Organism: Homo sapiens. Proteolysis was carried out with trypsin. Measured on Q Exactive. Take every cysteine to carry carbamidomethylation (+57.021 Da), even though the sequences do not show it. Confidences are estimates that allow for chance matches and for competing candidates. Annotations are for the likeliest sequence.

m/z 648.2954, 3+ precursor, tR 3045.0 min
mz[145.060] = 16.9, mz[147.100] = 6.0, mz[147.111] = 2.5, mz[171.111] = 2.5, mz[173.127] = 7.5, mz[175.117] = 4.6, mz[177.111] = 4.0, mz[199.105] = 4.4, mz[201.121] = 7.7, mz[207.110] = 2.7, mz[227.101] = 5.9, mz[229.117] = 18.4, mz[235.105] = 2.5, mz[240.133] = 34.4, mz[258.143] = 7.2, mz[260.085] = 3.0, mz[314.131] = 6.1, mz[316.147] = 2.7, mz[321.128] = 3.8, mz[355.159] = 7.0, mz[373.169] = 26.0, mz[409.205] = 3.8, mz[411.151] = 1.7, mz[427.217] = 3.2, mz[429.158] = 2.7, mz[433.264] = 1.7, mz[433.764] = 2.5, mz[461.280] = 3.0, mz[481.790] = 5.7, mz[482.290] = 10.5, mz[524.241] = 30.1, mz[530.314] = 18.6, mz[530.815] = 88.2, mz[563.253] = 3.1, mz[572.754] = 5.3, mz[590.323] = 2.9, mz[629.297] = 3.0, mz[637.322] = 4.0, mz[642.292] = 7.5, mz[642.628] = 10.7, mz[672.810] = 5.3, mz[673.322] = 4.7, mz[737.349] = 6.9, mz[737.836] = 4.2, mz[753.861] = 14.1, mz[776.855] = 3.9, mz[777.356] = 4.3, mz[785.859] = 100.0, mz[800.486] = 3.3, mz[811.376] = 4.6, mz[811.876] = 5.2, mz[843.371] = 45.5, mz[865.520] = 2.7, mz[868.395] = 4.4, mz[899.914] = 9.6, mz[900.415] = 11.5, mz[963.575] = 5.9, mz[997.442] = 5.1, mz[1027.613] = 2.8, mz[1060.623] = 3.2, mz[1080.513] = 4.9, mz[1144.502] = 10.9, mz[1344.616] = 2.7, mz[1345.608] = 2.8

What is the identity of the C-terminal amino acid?
Residue: arginine (R).

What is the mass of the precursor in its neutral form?
Evaluating 3 × (m/z − 1.00728) gives 1941.864 Da.

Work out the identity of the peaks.
175.12: y1 +R
461.28: y4 +TGK
590.32: y5 +E
737.35: y6 +M(ox)
868.40: y7 +M
997.44: y8 +E
1144.50: y9 +F
572.75: y9^2
629.30: y10^2 +I
1344.62: y11 +S
672.81: y11^2
785.86: y13^2 +PE
843.37: y14^2 +D
899.91: y15^2 +L
145.06: b2 +GS
258.14: b3 +L
373.17: b4 +D
1080.51: y9-64
753.86: y13-64^2
776.86: y13-18^2
811.38: y14-64^2
240.13: b3-18
355.16: b4-18
642.29: parent-18^3
173.13: SL-28 internal
199.11: PE-28 internal
201.12: SL internal
227.10: PE internal
229.12: LD internal
314.13: PES internal
316.15: SLD internal
427.22: PESI internal
429.16: DPES internal
642.63: parent-18^3 13C
777.36: y13-18^2 13C
811.88: y14-64^2 13C
900.42: y15^2 13C
1345.61: y11 13C

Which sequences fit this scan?
GSLDPESIFEMM(ox)ETGKR
Reliability: very likely
Next best: GSLDPESIFEM(ox)METGKR (long shot)
The site of the modification is ambiguous.

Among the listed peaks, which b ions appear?
b2, b3 and b4.

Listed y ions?
y1, y4, y5, y6, y7, y8, y9, y10, y11, y13, y14 and y15.

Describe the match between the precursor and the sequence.
Taking 648.3010 as the calculated m/z, the error equals -8.7 ppm.

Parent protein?
Exosome complex component RRP42 (EXOSC7, Q15024), residues 245 to 261.